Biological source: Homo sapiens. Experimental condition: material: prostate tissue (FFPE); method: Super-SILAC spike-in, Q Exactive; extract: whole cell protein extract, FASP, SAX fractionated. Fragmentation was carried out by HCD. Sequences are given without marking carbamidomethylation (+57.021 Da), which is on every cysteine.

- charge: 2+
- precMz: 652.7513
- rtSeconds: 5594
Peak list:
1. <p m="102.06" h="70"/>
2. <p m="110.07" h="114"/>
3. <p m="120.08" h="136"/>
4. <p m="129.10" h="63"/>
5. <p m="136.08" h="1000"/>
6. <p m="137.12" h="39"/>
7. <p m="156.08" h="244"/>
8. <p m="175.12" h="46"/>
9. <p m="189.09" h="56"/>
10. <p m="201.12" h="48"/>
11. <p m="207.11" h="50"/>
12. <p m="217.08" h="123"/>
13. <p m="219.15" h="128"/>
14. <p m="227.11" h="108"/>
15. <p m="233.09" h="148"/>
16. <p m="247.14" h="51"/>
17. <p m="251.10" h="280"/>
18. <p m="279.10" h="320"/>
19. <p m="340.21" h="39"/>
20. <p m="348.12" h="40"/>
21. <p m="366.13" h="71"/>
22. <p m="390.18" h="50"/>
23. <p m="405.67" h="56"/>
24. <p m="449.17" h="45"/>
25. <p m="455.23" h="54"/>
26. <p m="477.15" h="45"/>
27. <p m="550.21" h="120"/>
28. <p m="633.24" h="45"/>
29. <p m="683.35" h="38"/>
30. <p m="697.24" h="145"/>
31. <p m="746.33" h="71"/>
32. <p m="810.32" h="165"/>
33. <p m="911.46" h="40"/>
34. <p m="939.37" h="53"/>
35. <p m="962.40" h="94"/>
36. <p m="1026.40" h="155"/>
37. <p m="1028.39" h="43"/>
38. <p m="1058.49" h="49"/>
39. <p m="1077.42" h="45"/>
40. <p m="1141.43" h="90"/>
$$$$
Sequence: YDSELM[+15.9949]CYAH (confidence 0.99)
Calculated mass: 1303.4849 Da | Error: +2.4 ppm | Matched intensity: 75% | Backbone bonds with an ion: 9 of 9 | Protein's organism: Homo sapiens | Neutral mass: 1303.488 Da
Peak labels: imm E at 102.06; imm H at 110.07; imm Y at 136.08; y1 at 156.08; internal SE-CO at 189.09; internal SE at 217.08; y2 at 227.11; a2 at 251.10; b2 at 279.10; b3-H2O at 348.12; b3 at 366.13; y3 at 390.18; y6 2+ at 405.67; y4 at 550.21; y5 at 697.24; y6-CH4SO at 746.33; y6 at 810.32; y7 at 939.37; y8-CH4SO at 962.40; y8 at 1026.40; y9 at 1141.43